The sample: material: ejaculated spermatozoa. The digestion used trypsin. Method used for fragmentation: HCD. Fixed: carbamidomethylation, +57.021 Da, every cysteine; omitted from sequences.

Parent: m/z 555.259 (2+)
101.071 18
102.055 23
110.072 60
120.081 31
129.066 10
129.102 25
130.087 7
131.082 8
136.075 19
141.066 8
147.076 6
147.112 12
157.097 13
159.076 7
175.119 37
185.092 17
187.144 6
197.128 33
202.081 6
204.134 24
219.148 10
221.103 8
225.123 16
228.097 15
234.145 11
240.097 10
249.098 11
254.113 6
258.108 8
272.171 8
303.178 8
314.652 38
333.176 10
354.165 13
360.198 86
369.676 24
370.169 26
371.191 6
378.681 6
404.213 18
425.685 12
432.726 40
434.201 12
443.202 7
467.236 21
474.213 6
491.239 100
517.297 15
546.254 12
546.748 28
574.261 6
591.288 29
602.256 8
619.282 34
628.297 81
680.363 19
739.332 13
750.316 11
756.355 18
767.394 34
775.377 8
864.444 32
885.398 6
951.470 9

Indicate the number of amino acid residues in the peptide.
A total of 9 residues.

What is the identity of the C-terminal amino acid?
The residue is arginine (R).

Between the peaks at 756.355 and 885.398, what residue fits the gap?
gap=129.043; residue=glutamate (E); residue mass=129.043

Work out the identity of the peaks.
101.071 -> imm. Q; 102.055 -> imm. E; 110.072 -> imm. H; 175.119 -> y1+; 197.128 -> a2+; 225.123 -> b2+; 240.097 -> internal EQ-H2O; 258.108 -> internal EQ; 303.178 -> y2+; 314.652 -> y5++; 354.165 -> b3+; 360.198 -> y3+; 370.169 -> y6-NH3++; 371.191 -> internal LEQ; 378.681 -> y6++; 434.201 -> y7-H2O++; 443.202 -> y7++; 474.213 -> y4-NH3+; 491.239 -> y4+; 546.254 -> parent-H2O++; 546.748 -> parent-NH3++; 591.288 -> a5+; 602.256 -> b5-NH3+; 619.282 -> b5+; 628.297 -> y5+; 739.332 -> y6-NH3+; 750.316 -> b6+; 756.355 -> y6+; 885.398 -> y7+

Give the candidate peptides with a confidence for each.
#1 [Gln->pyro-Glu]-QLEQHMGQR - 99%
Likely co-fragmented peptide: ASSPSYLAEGK (2+), giving 147.112 -> y1+; 159.076 -> b2+; 204.134 -> y2+; 333.176 -> y3+; 404.213 -> y4+; 517.297 -> y5+; 680.363 -> y6+; 767.394 -> y7+; 864.444 -> y8+; 951.470 -> y9+